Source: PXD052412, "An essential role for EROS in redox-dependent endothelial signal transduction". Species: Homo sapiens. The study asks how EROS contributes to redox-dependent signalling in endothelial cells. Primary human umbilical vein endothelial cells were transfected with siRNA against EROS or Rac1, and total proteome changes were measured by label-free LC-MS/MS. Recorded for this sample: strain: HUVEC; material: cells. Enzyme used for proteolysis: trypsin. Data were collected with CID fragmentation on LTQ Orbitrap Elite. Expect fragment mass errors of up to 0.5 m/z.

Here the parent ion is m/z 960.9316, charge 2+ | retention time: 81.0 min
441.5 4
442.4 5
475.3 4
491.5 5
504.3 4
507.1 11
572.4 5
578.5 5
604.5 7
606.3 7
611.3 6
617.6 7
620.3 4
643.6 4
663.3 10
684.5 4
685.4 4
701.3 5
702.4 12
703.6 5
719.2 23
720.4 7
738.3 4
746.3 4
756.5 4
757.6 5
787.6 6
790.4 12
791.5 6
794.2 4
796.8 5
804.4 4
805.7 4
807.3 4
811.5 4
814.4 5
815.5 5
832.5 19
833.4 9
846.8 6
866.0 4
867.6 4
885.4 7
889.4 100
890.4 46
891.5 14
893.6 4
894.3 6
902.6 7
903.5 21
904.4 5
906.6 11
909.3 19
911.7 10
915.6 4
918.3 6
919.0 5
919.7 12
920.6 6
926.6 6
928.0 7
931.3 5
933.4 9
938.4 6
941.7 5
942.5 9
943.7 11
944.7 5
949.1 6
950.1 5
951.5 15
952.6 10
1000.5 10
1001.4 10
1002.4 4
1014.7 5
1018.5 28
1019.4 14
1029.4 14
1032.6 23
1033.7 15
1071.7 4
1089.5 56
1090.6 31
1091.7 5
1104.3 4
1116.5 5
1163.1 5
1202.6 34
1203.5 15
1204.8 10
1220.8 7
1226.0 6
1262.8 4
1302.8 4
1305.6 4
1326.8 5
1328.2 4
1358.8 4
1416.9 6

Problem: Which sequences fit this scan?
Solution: IDFEDVIAEPEGTHSFD, 0.99

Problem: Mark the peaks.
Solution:
889.4 y8
1089.5 y10
890.4 y8 iso1
1202.6 y11
1090.6 y10 iso1
1018.5 y9
1032.6 b9
903.5 b8
832.5 b7
1203.5 y11 iso1
1033.7 b9 iso1
1019.4 y9 iso1
702.4 b6-NH3
1000.5 y9-H2O
663.3 y6
833.4 b7 iso1
606.3 y5
703.6 b6-NH3 iso1
701.3 b6-H2O
904.4 b8 iso1
814.4 b7-H2O
620.3 b5
804.4 a7